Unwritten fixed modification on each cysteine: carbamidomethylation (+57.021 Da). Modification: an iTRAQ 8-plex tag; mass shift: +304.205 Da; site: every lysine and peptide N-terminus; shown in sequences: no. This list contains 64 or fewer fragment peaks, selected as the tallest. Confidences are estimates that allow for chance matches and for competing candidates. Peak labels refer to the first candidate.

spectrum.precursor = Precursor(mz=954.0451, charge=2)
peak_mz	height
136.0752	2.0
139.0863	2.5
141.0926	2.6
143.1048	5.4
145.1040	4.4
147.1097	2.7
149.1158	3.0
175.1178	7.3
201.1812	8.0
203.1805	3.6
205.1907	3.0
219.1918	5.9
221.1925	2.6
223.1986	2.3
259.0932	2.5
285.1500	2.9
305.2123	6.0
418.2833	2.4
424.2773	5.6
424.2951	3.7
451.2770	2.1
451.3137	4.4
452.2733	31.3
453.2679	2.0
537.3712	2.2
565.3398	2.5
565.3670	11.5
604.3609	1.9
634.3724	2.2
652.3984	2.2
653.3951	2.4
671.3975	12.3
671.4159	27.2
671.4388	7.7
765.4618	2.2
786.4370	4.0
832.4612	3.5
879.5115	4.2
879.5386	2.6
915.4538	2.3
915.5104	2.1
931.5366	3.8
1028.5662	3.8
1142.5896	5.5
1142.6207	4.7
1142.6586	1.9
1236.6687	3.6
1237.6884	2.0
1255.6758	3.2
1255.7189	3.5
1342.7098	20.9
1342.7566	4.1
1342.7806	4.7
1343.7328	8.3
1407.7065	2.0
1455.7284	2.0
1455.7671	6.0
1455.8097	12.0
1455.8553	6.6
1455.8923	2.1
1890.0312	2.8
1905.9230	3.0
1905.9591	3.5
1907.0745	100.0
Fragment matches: 175.1178: y1 +R, 671.4159: y6, 786.4370: y7 +D, 1028.5662: y9 +IE, 1142.6207: y10 +N, 1255.7189: y11 +L, 1342.7098: y12 +S, 1455.8097: y13 +I, 452.2733: b1 +F, 565.3670: b2 +I, 652.3984: b3 +S, 765.4618: b4 +L, 879.5115: b5 +N, 1236.6687: b8 +IED, 1407.7065: b10 +GN, 1237.6884: y11-18, 634.3724: b3-18, 424.2773: a1, 537.3712: a2, 1907.0745: parent, 305.2123: whole tag
Top candidate: FISLNIEDGNLLVR, 99%
Mods: only the fixed ones
Monoisotopic mass: 1906.0831 Da
Protein: Laminin subunit alpha 3 (LAMA3, A0ABI7WDR3)
Protein's organism: Felis catus
Neutral mass: 1906.076 Da
Residues whose order the peaks leave open: I6-E7, G9-N10, L11-V13

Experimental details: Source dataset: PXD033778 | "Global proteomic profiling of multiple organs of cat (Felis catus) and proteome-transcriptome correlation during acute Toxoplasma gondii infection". The sample was sourced from Felis catus. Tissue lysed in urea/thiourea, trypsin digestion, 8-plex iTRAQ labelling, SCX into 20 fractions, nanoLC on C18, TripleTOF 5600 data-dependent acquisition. Sample details: time: 7 days post-infection. The digesting enzyme was trypsin. Measurements were performed with TripleTOF 5600 as the instrument.